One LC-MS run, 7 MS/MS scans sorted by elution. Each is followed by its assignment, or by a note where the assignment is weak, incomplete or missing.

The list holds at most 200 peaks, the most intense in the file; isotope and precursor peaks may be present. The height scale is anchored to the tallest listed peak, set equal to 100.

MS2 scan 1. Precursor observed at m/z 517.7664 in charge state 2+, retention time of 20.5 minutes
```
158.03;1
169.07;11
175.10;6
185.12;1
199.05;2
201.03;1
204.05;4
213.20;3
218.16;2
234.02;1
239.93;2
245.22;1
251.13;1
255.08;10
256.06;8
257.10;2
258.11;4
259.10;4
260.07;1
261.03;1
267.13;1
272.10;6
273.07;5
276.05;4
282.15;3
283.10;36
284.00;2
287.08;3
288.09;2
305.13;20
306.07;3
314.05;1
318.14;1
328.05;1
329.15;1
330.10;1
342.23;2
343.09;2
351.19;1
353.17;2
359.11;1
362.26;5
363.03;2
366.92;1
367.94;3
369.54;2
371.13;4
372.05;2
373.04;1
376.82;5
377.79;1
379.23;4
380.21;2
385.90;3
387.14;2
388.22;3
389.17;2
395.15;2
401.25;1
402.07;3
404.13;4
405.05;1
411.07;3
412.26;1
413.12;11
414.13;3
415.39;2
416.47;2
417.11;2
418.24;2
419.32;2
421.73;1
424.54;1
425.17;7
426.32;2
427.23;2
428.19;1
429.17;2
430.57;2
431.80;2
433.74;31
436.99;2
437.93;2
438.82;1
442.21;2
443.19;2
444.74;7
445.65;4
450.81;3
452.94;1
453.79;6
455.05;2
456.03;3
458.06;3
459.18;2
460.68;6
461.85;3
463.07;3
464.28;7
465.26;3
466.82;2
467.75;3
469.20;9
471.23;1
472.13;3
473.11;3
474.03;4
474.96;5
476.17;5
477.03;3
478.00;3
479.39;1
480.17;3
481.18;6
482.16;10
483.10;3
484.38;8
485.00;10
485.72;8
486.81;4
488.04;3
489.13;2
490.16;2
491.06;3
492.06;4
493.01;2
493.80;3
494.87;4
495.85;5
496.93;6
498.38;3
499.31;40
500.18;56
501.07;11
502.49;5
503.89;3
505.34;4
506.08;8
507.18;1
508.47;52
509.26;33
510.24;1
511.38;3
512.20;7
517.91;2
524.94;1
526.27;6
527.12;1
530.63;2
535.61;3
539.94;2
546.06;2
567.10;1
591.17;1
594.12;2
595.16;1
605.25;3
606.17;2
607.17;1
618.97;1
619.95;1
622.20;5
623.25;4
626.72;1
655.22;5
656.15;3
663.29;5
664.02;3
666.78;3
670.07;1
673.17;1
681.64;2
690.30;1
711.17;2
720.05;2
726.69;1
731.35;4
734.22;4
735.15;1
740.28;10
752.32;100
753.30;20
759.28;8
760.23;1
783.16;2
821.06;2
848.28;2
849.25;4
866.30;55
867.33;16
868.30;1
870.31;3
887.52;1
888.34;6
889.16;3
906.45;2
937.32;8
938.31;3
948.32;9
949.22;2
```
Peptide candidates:
- PANPEIHEK (firm, 99%)
Fragment matches: 169.07 is b(2), 255.08 is a(3), 258.11 is y(2)-H2O, 276.05 is y(2), 283.10 is b(3), 413.12 is y(3), 414.13 is y(3) iso1, 433.74 is y(7)²⁺, 469.20 is y(8)²⁺, 508.47 is precursor-H2O²⁺, 526.27 is y(4), 527.12 is y(4) iso1, 605.25 is b(6)-NH3, 622.20 is b(6), 655.22 is y(5), 752.32 is y(6), 753.30 is y(6) iso1, 759.28 is b(7), 760.23 is b(7) iso1, 866.30 is y(7), 867.33 is y(7) iso1, 870.31 is b(8)-H2O, 888.34 is b(8), 889.16 is b(8) iso1

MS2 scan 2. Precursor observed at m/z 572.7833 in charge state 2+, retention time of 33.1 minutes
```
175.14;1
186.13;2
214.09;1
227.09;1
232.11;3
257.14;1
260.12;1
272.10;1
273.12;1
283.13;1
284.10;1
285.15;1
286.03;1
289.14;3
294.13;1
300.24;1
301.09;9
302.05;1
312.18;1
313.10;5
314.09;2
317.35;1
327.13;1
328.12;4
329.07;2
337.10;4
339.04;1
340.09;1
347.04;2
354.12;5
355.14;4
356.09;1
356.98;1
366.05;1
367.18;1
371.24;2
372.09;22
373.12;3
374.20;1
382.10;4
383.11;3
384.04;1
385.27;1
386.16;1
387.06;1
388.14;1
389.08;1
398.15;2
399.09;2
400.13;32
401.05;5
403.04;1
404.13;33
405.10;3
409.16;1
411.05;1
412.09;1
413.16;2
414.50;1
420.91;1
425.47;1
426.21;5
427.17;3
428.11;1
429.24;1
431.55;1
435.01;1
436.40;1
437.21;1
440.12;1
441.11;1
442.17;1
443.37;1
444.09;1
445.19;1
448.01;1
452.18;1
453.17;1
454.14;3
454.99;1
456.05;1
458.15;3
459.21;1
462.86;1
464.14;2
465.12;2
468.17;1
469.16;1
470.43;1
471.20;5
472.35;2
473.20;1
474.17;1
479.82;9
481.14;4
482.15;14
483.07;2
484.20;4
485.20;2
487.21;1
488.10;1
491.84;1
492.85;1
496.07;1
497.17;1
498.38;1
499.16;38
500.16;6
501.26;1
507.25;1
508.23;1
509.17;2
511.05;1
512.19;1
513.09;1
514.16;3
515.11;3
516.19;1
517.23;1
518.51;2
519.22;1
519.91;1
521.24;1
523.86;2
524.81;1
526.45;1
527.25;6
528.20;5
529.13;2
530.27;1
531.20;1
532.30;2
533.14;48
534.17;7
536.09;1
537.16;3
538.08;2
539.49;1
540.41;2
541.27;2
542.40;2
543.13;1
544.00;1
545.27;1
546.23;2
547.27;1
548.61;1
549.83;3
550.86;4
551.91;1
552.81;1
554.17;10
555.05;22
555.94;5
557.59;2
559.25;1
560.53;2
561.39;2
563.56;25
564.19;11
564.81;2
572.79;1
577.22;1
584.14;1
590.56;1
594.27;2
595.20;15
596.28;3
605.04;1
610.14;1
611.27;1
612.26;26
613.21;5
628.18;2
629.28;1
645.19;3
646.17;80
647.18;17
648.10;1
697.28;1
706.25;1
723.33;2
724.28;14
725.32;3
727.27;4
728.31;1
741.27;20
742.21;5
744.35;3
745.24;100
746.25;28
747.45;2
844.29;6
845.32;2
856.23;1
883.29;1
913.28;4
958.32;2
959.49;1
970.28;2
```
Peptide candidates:
- ADNVVLEN[+0.9840]GGR (firm, 99%)
Fragment matches: 232.11 is y(2), 289.14 is y(3), 301.09 is b(3), 372.09 is a(4), 382.10 is b(4)-H2O, 400.13 is b(4), 401.05 is b(4) iso1, 404.13 is y(4), 405.10 is y(4) iso1, 479.82 is y(9)²⁺, 481.14 is b(5)-H2O, 482.15 is b(5)-NH3, 483.07 is b(5)-NH3 iso1, 499.16 is b(5), 500.16 is b(5) iso1, 515.11 is y(5)-H2O, 516.19 is y(5)-H2O iso1, 533.14 is y(5), 534.17 is y(5) iso1, 537.16 is y(10)²⁺, 563.56 is precursor-H2O²⁺, 594.27 is b(6)-H2O, 595.20 is b(6)-NH3, 596.28 is b(6)-NH3 iso1, 612.26 is b(6), 613.21 is b(6) iso1, 628.18 is y(6)-H2O, 629.28 is y(6)-H2O iso1, 646.17 is y(6), 647.18 is y(6) iso1, 724.28 is b(7)-NH3, 725.32 is b(7)-NH3 iso1, 727.27 is y(7)-H2O, 728.31 is y(7)-H2O iso1, 741.27 is b(7), 742.21 is b(7) iso1, 745.24 is y(7), 746.25 is y(7) iso1, 844.29 is y(8), 845.32 is y(8) iso1, 913.28 is b(9)

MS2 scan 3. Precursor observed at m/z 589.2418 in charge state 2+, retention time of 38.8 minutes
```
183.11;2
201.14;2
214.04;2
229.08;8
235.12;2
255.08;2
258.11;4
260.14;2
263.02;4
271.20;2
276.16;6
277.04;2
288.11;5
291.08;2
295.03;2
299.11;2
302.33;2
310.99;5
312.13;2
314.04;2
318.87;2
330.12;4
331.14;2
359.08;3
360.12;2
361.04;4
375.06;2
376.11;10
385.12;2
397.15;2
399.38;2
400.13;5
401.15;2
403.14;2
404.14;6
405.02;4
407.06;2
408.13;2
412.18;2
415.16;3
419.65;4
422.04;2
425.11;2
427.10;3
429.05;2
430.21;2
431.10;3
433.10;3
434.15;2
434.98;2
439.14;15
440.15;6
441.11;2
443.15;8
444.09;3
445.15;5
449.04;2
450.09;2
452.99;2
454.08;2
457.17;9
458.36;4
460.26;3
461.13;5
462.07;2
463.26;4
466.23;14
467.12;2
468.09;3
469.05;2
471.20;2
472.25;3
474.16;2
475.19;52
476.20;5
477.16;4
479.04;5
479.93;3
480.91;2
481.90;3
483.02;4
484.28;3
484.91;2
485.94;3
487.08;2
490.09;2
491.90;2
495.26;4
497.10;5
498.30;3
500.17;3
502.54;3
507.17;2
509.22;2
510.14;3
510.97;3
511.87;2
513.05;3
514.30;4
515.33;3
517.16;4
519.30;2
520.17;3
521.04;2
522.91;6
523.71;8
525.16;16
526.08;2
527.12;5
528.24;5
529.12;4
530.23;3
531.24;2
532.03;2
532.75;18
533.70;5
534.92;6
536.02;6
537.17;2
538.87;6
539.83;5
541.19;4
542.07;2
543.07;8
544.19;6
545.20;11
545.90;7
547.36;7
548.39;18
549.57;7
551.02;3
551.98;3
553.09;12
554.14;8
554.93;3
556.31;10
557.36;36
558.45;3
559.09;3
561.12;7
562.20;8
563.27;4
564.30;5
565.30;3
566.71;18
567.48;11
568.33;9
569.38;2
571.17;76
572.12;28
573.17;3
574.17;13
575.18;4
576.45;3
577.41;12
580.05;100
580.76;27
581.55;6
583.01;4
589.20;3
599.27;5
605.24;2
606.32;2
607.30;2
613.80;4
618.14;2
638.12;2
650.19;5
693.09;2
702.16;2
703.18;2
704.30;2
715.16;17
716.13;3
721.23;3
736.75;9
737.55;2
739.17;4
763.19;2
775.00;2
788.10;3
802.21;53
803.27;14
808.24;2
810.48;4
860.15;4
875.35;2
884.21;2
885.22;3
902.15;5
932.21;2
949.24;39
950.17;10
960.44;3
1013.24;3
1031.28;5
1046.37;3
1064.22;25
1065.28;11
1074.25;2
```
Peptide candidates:
- IDM[+15.9949]SEFM[+31.9898]EK (good, 90%)
Fragment matches: 229.08 is b(2), 376.11 is b(3), 439.14 is y(3), 466.23 is y(7)-H2O²⁺, 475.19 is y(7)²⁺, 523.71 is y(8)-H2O²⁺, 532.75 is y(8)²⁺, 574.17 is b(5)-H2O, 575.18 is b(5)-H2O iso1, 580.05 is precursor-H2O²⁺, 715.16 is y(5), 716.13 is y(5) iso1, 721.23 is b(6)-H2O, 739.17 is b(6), 802.21 is y(6), 803.27 is y(6) iso1, 884.21 is b(7)-H2O, 902.15 is b(7), 949.24 is y(7), 950.17 is y(7) iso1, 1013.24 is b(8)-H2O, 1031.28 is b(8), 1064.22 is y(8), 1065.28 is y(8) iso1

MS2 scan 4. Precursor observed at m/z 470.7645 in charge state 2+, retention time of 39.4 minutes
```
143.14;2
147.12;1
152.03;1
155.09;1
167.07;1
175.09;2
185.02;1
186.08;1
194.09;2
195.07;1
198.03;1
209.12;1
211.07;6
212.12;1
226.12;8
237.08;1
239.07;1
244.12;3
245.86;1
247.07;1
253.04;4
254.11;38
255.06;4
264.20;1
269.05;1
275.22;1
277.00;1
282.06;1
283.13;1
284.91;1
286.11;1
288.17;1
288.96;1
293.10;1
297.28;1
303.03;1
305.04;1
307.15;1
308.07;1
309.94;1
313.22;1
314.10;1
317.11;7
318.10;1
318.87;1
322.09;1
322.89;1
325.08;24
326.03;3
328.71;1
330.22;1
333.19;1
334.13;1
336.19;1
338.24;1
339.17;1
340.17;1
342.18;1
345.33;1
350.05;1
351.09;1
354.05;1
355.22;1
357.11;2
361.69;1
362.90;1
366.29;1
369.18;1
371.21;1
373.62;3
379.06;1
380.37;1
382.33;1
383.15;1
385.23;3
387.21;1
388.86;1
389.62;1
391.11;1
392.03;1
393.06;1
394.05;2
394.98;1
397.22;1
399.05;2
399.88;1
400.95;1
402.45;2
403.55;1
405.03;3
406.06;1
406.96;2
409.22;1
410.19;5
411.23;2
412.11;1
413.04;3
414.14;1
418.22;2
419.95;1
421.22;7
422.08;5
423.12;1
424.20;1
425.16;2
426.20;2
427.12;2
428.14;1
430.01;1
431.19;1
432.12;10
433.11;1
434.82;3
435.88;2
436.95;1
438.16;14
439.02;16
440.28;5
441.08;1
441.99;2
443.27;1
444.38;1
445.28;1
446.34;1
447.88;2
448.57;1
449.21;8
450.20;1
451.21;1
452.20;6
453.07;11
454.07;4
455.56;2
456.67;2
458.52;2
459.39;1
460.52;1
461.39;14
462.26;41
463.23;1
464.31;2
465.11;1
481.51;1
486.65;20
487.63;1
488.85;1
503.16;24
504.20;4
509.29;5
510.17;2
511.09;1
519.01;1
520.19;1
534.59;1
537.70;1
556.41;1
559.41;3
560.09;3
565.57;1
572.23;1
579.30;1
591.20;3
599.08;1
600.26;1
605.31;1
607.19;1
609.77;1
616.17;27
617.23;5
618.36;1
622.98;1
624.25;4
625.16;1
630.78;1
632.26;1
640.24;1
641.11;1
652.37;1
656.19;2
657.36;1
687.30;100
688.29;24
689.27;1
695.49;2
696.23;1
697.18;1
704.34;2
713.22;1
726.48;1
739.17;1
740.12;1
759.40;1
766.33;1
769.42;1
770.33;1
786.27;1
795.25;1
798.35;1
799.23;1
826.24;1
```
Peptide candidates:
- [+26.0157]-VQALADAAR (good, 85%)
Fragment matches: 226.12 is a(2), 254.11 is b(2), 317.11 is y(3), 325.08 is b(3), 410.19 is a(4), 421.22 is b(4)-NH3, 432.12 is y(4), 433.11 is y(4) iso1, 438.16 is b(4), 461.39 is precursor-H2O²⁺, 503.16 is y(5), 504.20 is y(5) iso1, 509.29 is b(5), 510.17 is b(5) iso1, 616.17 is y(6), 617.23 is y(6) iso1, 624.25 is b(6), 625.16 is b(6) iso1, 687.30 is y(7), 688.29 is y(7) iso1

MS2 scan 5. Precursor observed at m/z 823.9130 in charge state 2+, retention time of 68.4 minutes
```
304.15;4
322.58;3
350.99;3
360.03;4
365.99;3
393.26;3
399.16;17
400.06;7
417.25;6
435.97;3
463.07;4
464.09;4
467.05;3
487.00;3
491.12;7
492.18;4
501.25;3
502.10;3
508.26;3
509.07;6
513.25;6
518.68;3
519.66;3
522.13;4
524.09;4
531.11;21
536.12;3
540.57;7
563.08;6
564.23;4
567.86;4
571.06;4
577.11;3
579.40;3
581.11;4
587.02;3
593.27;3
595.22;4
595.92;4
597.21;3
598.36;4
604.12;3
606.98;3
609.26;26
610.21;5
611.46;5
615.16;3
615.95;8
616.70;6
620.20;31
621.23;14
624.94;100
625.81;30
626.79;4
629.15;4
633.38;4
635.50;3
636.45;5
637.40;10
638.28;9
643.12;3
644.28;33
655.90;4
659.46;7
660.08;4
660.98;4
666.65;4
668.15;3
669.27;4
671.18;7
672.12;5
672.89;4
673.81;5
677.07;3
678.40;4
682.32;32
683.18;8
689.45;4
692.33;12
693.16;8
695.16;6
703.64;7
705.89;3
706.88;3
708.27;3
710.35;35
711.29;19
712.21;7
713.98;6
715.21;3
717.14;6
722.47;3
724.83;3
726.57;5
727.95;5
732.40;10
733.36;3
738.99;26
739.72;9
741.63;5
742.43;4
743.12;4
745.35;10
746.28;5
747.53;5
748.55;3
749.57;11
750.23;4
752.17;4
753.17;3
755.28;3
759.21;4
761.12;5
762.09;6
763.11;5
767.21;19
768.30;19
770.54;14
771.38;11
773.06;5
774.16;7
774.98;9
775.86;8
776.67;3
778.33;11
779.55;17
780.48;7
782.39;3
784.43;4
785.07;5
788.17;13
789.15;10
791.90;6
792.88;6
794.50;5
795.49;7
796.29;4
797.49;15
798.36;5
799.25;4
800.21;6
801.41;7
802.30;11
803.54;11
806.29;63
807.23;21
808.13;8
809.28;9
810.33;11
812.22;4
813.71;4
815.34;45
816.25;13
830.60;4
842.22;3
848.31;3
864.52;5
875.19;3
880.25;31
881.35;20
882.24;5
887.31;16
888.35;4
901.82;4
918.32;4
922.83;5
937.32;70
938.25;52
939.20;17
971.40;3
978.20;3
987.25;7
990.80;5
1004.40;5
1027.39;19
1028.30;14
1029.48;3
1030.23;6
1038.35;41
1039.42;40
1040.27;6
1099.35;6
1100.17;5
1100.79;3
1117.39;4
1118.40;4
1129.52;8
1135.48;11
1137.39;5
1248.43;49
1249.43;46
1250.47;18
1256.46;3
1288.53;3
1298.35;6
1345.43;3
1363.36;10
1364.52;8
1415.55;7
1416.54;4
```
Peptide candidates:
- VALDPLTGP[+15.9949]M[+15.9949]PYQGR (fair, 70%)
Fragment matches: 360.03 is y(3), 399.16 is b(4), 609.26 is b(6), 610.21 is b(6) iso1, 620.20 is y(5), 621.23 is y(5) iso1, 624.94 is y(11)²⁺, 682.32 is y(12)²⁺, 692.33 is b(7)-H2O, 710.35 is b(7), 711.29 is b(7) iso1, 738.99 is y(13)²⁺, 767.21 is y(6), 815.34 is precursor-H2O²⁺, 880.25 is y(7), 881.35 is y(7) iso1, 937.32 is y(8), 938.25 is y(8) iso1, 1027.39 is b(10), 1028.30 is b(10) iso1, 1038.35 is y(9), 1248.43 is y(11), 1249.43 is y(11) iso1, 1415.55 is b(13), 1416.54 is b(13) iso1

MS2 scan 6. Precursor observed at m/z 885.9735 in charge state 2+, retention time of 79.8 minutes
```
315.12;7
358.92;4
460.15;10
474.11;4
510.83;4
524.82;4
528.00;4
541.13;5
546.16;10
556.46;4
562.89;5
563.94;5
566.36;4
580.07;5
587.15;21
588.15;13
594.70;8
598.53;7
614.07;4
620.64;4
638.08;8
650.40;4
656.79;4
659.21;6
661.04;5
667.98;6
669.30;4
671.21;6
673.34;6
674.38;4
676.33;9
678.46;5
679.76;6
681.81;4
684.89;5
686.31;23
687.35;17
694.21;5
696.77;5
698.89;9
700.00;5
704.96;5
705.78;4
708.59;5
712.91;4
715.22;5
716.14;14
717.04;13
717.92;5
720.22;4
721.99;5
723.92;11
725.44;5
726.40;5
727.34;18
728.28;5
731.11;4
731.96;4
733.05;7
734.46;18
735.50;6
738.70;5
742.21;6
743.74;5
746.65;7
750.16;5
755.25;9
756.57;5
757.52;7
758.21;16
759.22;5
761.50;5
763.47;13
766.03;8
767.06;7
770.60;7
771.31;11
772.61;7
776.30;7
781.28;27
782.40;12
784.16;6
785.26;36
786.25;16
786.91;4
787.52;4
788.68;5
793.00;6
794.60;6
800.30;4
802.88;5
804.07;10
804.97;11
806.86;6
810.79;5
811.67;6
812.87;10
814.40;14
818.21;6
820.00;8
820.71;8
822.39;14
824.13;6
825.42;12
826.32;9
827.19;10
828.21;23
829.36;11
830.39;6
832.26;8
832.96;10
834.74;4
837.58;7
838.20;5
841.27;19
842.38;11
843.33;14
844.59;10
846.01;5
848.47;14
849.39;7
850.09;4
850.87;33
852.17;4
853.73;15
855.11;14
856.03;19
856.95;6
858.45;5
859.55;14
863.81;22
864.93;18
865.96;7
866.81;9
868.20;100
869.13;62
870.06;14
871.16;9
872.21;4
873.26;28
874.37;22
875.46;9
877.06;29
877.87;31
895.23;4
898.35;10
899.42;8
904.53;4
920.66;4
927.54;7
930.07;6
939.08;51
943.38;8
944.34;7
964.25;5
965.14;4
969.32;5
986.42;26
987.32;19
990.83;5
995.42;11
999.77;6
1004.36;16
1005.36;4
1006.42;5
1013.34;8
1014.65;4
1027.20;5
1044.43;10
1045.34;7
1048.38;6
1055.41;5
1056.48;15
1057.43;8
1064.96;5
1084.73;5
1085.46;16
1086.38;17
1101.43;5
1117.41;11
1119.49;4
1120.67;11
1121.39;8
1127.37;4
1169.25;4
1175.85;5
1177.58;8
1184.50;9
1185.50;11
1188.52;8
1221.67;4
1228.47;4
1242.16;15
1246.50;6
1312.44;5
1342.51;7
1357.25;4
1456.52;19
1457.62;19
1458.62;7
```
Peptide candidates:
- [+26.0157]-LGYNLVVLDSQNNPAK (speculative, 35%)
Fragment matches: 315.12 is y(3), 474.11 is b(4), 587.15 is b(5), 669.30 is b(6)-NH3, 671.21 is y(6), 686.31 is b(6), 758.21 is y(7), 759.22 is y(7) iso1, 785.26 is b(7), 786.25 is b(7) iso1, 873.26 is y(8), 877.06 is precursor-H2O²⁺, 877.87 is precursor-NH3²⁺, 898.35 is b(8), 986.42 is y(9), 987.32 is y(9) iso1, 995.42 is b(9)-H2O, 1013.34 is b(9), 1085.46 is y(10), 1184.50 is y(11), 1228.47 is b(11), 1342.51 is b(12), 1456.52 is b(13), 1457.62 is b(13) iso1

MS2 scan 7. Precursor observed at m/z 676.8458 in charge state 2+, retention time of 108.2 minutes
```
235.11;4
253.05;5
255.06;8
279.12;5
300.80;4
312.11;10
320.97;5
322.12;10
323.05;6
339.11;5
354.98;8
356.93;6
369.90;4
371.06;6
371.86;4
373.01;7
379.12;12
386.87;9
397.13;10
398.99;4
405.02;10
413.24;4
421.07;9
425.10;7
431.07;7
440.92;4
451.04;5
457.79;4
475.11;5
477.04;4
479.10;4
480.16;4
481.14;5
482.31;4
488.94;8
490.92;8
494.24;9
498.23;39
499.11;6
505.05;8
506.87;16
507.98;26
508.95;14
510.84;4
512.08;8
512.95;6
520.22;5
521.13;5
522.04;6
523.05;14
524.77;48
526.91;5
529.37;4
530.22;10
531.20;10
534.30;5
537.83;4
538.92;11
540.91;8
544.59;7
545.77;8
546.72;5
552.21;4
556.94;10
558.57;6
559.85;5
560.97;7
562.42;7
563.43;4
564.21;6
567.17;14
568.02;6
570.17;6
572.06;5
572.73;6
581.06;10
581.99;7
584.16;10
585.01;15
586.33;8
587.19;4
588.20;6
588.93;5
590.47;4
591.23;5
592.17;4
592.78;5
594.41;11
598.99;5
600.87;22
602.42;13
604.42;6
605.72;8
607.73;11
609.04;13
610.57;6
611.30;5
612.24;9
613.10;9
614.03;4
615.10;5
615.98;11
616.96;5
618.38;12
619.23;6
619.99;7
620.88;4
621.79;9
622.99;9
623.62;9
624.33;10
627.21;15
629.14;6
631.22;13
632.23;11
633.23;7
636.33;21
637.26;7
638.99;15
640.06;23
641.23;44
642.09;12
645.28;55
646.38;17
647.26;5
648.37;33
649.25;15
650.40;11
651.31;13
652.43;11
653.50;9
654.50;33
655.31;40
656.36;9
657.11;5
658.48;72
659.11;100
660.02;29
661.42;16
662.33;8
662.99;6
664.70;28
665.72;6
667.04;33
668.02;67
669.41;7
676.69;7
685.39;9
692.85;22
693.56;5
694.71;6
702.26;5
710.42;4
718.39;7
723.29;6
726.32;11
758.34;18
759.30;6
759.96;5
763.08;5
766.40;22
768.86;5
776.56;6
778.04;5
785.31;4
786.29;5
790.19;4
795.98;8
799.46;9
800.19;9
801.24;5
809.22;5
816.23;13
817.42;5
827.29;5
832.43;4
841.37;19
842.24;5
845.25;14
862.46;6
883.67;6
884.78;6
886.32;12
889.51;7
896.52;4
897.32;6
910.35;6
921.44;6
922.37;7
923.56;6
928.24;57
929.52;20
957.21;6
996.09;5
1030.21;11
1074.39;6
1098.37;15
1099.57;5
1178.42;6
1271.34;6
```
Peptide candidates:
- [+26.0157]-LDGLSDAFSVFR (good, 85%)
Fragment matches: 255.06 is b(2), 312.11 is b(3), 322.12 is y(2), 397.13 is a(4), 421.07 is y(3), 425.10 is b(4), 494.24 is b(5)-H2O, 627.21 is b(6), 655.31 is y(5), 656.36 is y(5) iso1, 668.02 is precursor-H2O²⁺, 726.32 is y(6), 827.29 is b(8)-H2O, 841.37 is y(7), 842.24 is y(7) iso1, 845.25 is b(8), 910.35 is y(8)-H2O, 928.24 is y(8), 1098.37 is y(10), 1099.57 is y(10) iso1, 1178.42 is b(11)

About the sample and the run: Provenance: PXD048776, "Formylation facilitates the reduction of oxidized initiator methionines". The sample analysed here came from Escherichia coli. Sample conditions: method: C18 nanoLC, Orbitrap Fusion Lumos, positive mode, DDA CID. Peptides were produced with trypsin as the protease. Frag. method: CID. MS2 resolution: low (0.5 m/z tolerance).